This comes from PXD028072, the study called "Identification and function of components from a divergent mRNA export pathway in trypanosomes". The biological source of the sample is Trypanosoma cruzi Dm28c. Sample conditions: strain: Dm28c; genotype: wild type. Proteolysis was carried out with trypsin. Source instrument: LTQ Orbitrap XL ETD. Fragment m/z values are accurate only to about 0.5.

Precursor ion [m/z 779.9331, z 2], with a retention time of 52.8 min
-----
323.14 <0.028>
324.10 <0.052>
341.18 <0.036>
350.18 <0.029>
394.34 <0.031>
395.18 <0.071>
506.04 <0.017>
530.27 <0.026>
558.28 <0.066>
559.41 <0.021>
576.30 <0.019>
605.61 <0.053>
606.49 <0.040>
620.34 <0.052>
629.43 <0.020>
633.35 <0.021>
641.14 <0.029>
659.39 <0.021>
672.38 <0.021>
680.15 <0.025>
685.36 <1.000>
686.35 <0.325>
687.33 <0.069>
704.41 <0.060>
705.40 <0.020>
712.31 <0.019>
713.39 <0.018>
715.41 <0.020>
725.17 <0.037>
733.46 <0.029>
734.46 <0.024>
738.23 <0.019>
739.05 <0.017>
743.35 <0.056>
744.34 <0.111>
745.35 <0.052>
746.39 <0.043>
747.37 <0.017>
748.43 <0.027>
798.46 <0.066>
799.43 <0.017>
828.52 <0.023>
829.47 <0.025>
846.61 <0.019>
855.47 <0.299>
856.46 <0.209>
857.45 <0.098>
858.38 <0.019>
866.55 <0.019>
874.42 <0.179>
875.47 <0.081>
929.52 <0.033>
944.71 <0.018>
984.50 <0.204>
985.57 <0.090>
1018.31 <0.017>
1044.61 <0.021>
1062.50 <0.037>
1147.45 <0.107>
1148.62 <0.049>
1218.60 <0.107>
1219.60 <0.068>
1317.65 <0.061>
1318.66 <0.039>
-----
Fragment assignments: 685.36 y6 | 798.46 y7 | 855.47 y8 | 984.50 y9 | 1147.45 y10 | 1218.60 y11 | 1317.65 y12 | 659.39 y12^2+ | 341.18 b3 | 704.41 b6 | 874.42 b8 | 323.14 b3-H2O | 324.10 b3-NH3 | 394.34 b4-H2O | 395.18 b4-NH3 | 558.28 b5-NH3 | 743.35 b7-H2O | 744.34 b7-NH3 | 1044.61 a10 | 559.41 b5-NH3 isotope | 686.35 y6 isotope | 705.40 b6 isotope | 745.35 b7-NH3 isotope | 799.43 y7 isotope | 875.47 b8 isotope | 985.57 y9 isotope | 1148.62 y10 isotope | 1219.60 y11 isotope | 1318.66 y12 isotope
Interpretation: QLVAYEGIPTNVVR
Est. probability: 99%
Mods: none; Monoisotopic mass: 1557.8515 Da; Precursor error: +0.1 ppm; Explained intensity: 73%; Bond coverage: 7 of 13; Neutral mass: 1557.852 Da